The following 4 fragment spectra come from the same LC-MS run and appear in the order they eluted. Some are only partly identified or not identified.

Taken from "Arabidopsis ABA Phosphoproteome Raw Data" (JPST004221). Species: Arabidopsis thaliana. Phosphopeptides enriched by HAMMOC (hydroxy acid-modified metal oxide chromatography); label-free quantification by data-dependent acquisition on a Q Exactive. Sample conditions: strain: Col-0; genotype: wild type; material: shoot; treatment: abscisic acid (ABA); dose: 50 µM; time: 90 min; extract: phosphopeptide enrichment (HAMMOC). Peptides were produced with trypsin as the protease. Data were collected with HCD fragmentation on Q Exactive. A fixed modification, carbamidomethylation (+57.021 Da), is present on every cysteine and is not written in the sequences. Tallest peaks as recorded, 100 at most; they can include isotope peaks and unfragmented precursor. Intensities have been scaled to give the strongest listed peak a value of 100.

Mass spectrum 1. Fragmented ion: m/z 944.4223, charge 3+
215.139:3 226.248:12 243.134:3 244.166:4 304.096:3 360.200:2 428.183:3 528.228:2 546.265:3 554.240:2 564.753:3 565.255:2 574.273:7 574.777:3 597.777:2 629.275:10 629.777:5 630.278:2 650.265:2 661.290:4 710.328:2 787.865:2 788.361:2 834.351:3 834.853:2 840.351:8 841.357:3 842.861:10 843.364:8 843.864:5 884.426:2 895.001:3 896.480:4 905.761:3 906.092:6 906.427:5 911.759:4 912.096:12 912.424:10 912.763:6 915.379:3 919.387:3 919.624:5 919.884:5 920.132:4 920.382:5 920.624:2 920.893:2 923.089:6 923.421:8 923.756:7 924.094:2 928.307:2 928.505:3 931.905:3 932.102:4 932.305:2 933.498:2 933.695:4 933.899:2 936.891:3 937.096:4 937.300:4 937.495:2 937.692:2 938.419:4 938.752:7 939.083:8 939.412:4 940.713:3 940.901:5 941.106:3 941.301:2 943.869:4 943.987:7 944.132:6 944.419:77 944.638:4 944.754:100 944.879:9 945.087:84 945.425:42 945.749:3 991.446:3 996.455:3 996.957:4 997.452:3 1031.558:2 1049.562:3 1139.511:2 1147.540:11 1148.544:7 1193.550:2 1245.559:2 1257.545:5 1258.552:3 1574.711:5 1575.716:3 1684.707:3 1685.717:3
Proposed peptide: (ac)-M(ox)NLHGVSGHHEPNSEPPIPTGSSS(ph)PK
Probability: 0.80
Alternative assignments: (ac)-M(ox)NLHGVSGHHEPNSEPPIPTGSS(ph)SPK (prob. 0.10); (ac)-M(ox)NLHGVSGHHEPNSEPPIPTGS(ph)SSPK (prob. 0.05)
Same sequence; the site is what is uncertain.
Peaks accounted for under the best match: 244.17 = y2, 840.35 = y8, 1147.54 = y11, 574.27 = y11++, 1574.71 = y15, 787.87 = y15++, 1139.51 = y22++, 304.10 = b2, 554.24 = b4, 710.33 = b6, 991.45 = b9, 564.75 = b10++, 1257.55 = b11, 629.28 = b11++, 1684.71 = b15, 842.86 = b15++, 996.46 = b18++, 1049.56 = y11-H3PO4, 1193.55 = b11-CH4SO, 834.35 = b15-NH3++, 1245.56 = b24-H3PO4++, 911.76 = precursor-H3PO4+++, 923.09 = precursor-CH4SO+++, 938.42 = precursor-H2O+++, 944.42 = precursor+++, 565.26 = b10++ isotope, 574.78 = y11++ isotope, 629.78 = b11++ isotope, 630.28 = b11++ 2nd isotope, 788.36 = y15++ isotope, 834.85 = b15-NH3++ isotope, 841.36 = y8 isotope, 843.36 = b15++ isotope, 843.86 = b15++ 2nd isotope, 912.10 = precursor-H3PO4+++ isotope, 912.42 = precursor-H3PO4+++ 2nd isotope, 912.76 = precursor-H3PO4+++ 3rd isotope, 923.42 = precursor-CH4SO+++ isotope, 923.76 = precursor-CH4SO+++ 2nd isotope, 924.09 = precursor-CH4SO+++ 3rd isotope, 938.75 = precursor-H2O+++ isotope, 939.08 = precursor-H2O+++ 2nd isotope, 939.41 = precursor-H2O+++ 3rd isotope, 944.75 = precursor+++ isotope, 945.09 = precursor+++ 2nd isotope, 945.43 = precursor+++ 3rd isotope, 996.96 = b18++ isotope, 997.45 = b18++ 2nd isotope, 1148.54 = y11 isotope, 1258.55 = b11 isotope, 1575.72 = y15 isotope, 1685.72 = b15 isotope

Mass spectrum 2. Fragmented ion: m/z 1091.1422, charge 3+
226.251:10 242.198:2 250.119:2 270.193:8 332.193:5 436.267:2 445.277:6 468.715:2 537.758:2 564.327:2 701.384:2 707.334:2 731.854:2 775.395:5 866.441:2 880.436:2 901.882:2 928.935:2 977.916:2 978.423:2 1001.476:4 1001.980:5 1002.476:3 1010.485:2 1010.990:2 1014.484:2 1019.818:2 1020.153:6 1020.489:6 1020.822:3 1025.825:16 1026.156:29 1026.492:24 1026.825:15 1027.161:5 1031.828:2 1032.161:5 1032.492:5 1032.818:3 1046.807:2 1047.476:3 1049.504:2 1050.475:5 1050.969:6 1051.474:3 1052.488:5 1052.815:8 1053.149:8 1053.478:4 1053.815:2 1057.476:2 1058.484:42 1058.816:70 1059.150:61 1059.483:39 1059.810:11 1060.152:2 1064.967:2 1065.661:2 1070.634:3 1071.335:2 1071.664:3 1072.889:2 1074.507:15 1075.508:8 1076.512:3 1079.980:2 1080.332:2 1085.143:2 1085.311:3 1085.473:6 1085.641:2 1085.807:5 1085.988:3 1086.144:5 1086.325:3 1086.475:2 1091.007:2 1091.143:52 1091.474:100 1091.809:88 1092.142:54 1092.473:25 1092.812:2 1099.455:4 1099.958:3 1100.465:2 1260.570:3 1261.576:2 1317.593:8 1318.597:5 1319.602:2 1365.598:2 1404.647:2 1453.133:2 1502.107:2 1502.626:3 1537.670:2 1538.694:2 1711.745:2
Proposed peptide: RLPS(ph)QHHLSGSLS(ph)SSGYGGEPSDQSDIGGAK
Probability: 0.50
Alternative assignments: RLPS(ph)QHHLSGS(ph)LSSSGYGGEPSDQSDIGGAK (prob. 0.40)
Same sequence; the site is what is uncertain.
Peaks accounted for under the best match: 332.19 = y4, 445.28 = y5, 775.40 = y8, 1074.51 = y11, 537.76 = y11++, 1260.57 = y13, 1317.59 = y14, 1537.67 = y16, 1711.75 = y18, 270.19 = b2, 468.72 = b7++, 1049.50 = b8, 977.92 = b17++, 1099.46 = b20++, 1057.48 = y11-NH3, 436.27 = b4-H3PO4, 564.33 = b5-H3PO4, 701.38 = b6-H3PO4, 731.85 = b13-H3PO4++, 928.94 = b17-H3PO4++, 1050.48 = b20-H3PO4++, 242.20 = a2, 1058.48 = precursor-H3PO4+++, 1085.14 = precursor-H2O+++, 1085.47 = precursor-NH3+++, 1091.14 = precursor+++, 978.42 = b17++ isotope, 1050.97 = b20-H3PO4++ isotope, 1051.47 = b20-H3PO4++ 2nd isotope, 1058.82 = precursor-H3PO4+++ isotope, 1059.15 = precursor-H3PO4+++ 2nd isotope, 1059.48 = precursor-H3PO4+++ 3rd isotope, 1075.51 = y11 isotope, 1076.51 = y11 2nd isotope, 1085.81 = precursor-NH3+++ isotope, 1086.14 = precursor-NH3+++ 2nd isotope, 1086.48 = precursor-NH3+++ 3rd isotope, 1091.47 = precursor+++ isotope, 1091.81 = precursor+++ 2nd isotope, 1092.14 = precursor+++ 3rd isotope, 1099.96 = b20++ isotope, 1100.47 = b20++ 2nd isotope, 1261.58 = y13 isotope, 1318.60 = y14 isotope, 1319.60 = y14 2nd isotope

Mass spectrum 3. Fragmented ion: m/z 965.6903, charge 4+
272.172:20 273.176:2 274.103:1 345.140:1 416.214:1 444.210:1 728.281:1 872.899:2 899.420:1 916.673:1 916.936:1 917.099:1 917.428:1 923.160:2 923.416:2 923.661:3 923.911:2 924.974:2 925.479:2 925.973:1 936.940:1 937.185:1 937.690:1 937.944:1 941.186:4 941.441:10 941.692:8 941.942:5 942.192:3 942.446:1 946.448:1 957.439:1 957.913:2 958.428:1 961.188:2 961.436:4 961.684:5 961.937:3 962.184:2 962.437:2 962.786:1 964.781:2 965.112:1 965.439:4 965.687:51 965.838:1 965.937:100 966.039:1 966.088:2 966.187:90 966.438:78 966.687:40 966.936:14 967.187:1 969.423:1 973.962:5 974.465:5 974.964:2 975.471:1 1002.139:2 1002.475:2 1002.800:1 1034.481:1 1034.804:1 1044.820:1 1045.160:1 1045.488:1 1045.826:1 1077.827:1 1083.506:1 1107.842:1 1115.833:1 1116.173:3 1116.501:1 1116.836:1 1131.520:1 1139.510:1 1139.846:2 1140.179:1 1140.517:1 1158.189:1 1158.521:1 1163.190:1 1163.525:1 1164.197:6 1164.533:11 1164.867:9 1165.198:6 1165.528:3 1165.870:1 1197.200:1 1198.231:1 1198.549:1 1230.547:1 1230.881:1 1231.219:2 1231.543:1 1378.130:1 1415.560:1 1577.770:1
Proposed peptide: VASDAADESEHSSEQGQGKPLANSLSSAHLQSMGT(ph)PR
Probability: 0.95
Alternative assignments: none in contention
Peaks accounted for: 272.17 = y2, 728.28 = y6, 969.42 = y8, 973.96 = y18++, 1034.48 = y29+++, 1115.83 = y31+++, 1139.51 = y32+++, 1163.19 = y33+++, 1230.55 = y35+++, 923.16 = y35++++, 444.21 = b5, 1415.56 = b14, 1198.55 = b24++, 1002.14 = b30+++, 1044.82 = b31+++, 924.97 = y18-H3PO4++, 416.21 = a5, 941.19 = precursor-H3PO4++++, 961.19 = precursor-H2O++++, 961.44 = precursor-NH3++++, 965.69 = precursor++++, 274.10 = internal-ASD, 345.14 = internal-SEQ, 273.18 = y2 isotope, 923.42 = y35++++ isotope, 923.66 = y35++++ 2nd isotope, 923.91 = y35++++ 3rd isotope, 925.48 = y18-H3PO4++ isotope, 925.97 = y18-H3PO4++ 2nd isotope, 941.44 = precursor-H3PO4++++ isotope, 941.69 = precursor-H3PO4++++ 2nd isotope, 941.94 = precursor-H3PO4++++ 3rd isotope, 961.68 = precursor-NH3++++ isotope, 961.94 = precursor-NH3++++ 2nd isotope, 962.18 = precursor-NH3++++ 3rd isotope, 965.94 = precursor++++ isotope, 966.19 = precursor++++ 2nd isotope, 966.44 = precursor++++ 3rd isotope, 974.47 = y18++ isotope, 974.96 = y18++ 2nd isotope, 975.47 = y18++ 3rd isotope, 1002.48 = b30+++ isotope, 1045.16 = b31+++ isotope, 1045.49 = b31+++ 2nd isotope, 1045.83 = b31+++ 3rd isotope, 1116.17 = y31+++ isotope, 1116.50 = y31+++ 2nd isotope, 1116.84 = y31+++ 3rd isotope, 1139.85 = y32+++ isotope, 1140.18 = y32+++ 2nd isotope, 1140.52 = y32+++ 3rd isotope, 1163.53 = y33+++ isotope, 1230.88 = y35+++ isotope, 1231.22 = y35+++ 2nd isotope, 1231.54 = y35+++ 3rd isotope

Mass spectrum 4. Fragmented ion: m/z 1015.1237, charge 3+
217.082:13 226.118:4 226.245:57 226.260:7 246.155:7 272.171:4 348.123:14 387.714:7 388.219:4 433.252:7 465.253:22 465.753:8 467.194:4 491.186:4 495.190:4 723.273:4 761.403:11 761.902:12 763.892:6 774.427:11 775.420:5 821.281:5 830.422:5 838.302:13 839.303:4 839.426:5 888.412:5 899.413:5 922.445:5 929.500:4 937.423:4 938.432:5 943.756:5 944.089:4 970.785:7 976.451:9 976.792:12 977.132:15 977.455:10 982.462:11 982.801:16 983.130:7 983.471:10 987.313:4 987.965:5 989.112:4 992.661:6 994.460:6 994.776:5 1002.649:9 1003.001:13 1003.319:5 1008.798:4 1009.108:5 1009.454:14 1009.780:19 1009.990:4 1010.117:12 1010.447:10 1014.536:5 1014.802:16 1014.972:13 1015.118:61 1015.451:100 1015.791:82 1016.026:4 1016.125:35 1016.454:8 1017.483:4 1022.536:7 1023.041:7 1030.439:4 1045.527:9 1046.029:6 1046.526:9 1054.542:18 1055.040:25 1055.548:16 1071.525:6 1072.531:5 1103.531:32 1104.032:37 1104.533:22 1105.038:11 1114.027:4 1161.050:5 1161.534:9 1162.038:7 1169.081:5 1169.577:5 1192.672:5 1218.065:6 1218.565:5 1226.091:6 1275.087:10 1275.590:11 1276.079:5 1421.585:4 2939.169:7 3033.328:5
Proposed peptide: TDMFNNDPSFVSS(ph)PHSTGIPGSM(ox)RPLR
Probability: 0.70
Alternative assignments: TDMFNNDPSFVS(ph)SPHSTGIPGSM(ox)RPLR (prob. 0.20)
Same sequence; the site is what is uncertain.
Peaks accounted for under the best match: 775.42 = y6, 929.50 = y8, 465.25 = y8++, 761.40 = y14++, 888.41 = y16++, 1103.53 = y20++, 1161.05 = y21++, 1218.07 = y22++, 1275.09 = y23++, 899.41 = y24+++, 217.08 = b2, 348.12 = b3, 495.19 = b4, 723.27 = b6, 838.30 = b7, 433.25 = y8-CH4SO++, 839.43 = y16-H3PO4++, 1054.54 = y20-H3PO4++, 1071.53 = y20-CH4SO++, 1169.08 = y22-H3PO4++, 1226.09 = y23-H3PO4++, 821.28 = b7-NH3, 467.19 = a4, 982.46 = precursor-H3PO4+++, 1009.11 = precursor-H2O+++, 1009.45 = precursor-NH3+++, 1015.12 = precursor+++, 491.19 = internal-FNND, 465.75 = y8++ isotope, 761.90 = y14++ isotope, 839.30 = b7 isotope, 982.80 = precursor-H3PO4+++ isotope, 983.13 = precursor-H3PO4+++ 2nd isotope, 983.47 = precursor-H3PO4+++ 3rd isotope, 1009.78 = precursor-NH3+++ isotope, 1010.12 = precursor-NH3+++ 2nd isotope, 1010.45 = precursor-NH3+++ 3rd isotope, 1015.45 = precursor+++ isotope, 1015.79 = precursor+++ 2nd isotope, 1016.13 = precursor+++ 3rd isotope, 1055.04 = y20-H3PO4++ isotope, 1055.55 = y20-H3PO4++ 2nd isotope, 1104.03 = y20++ isotope, 1104.53 = y20++ 2nd isotope, 1105.04 = y20++ 3rd isotope, 1169.58 = y22-H3PO4++ isotope, 1218.57 = y22++ isotope, 1275.59 = y23++ isotope